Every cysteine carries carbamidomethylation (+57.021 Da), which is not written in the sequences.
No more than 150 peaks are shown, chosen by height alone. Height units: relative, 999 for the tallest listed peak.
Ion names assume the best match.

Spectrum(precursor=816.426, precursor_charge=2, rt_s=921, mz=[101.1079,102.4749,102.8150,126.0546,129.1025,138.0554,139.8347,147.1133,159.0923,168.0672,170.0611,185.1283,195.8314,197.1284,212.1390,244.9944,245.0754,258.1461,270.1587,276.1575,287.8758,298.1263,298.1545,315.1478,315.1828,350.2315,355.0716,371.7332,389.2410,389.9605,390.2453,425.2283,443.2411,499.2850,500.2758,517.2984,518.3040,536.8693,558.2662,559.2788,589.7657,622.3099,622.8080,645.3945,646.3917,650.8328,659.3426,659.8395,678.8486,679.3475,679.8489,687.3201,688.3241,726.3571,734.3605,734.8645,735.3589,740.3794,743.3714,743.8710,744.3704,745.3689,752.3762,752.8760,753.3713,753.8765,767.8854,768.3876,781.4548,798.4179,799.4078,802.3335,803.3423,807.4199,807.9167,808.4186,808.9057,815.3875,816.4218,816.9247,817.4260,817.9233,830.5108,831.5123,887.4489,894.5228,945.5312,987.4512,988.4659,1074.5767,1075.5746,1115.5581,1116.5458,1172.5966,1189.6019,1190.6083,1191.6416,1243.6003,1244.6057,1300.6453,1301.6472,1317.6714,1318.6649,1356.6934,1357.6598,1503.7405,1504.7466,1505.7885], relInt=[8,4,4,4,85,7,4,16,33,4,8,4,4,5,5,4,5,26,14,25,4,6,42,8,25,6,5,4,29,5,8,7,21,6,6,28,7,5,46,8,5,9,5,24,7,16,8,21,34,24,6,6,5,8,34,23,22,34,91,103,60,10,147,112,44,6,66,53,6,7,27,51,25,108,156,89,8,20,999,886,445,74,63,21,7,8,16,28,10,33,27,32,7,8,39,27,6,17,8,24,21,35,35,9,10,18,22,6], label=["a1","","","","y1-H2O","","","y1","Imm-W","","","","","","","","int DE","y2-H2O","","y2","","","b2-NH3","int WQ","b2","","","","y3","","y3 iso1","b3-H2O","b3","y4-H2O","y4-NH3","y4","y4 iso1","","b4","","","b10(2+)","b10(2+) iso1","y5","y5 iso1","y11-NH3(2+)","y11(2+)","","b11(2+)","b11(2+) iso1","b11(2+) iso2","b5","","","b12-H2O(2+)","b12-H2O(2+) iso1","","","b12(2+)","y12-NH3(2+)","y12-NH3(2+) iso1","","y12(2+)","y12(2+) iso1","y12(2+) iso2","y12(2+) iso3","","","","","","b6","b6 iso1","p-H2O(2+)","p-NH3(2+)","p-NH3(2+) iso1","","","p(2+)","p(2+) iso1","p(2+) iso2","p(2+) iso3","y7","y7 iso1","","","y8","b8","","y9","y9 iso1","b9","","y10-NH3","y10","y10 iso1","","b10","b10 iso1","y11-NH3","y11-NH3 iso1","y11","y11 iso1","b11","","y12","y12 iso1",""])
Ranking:
  KWQDEDGKKQLEK (confidence 99%)
Explained intensity: 91%; Organism: Homo sapiens; Residues the ladder does not order: G7-K8

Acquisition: Organism: Homo sapiens. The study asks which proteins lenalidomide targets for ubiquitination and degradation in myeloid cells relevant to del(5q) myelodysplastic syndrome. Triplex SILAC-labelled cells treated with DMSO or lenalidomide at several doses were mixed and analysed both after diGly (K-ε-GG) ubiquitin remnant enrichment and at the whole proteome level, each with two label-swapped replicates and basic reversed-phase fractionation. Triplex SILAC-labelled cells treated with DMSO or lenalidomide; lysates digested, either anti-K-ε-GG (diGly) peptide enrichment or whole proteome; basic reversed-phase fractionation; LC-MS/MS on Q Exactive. Experimental condition: extract: whole proteome; method: triplex SILAC (light/medium/heavy), basic reversed-phase fractionation, Q Exactive; silac mix: light DMSO, medium lenalidomide 1 uM, heavy lenalidomide 10 uM; fraction: 08. Proteolysis: trypsin. For these spectra the fragmentation method was HCD.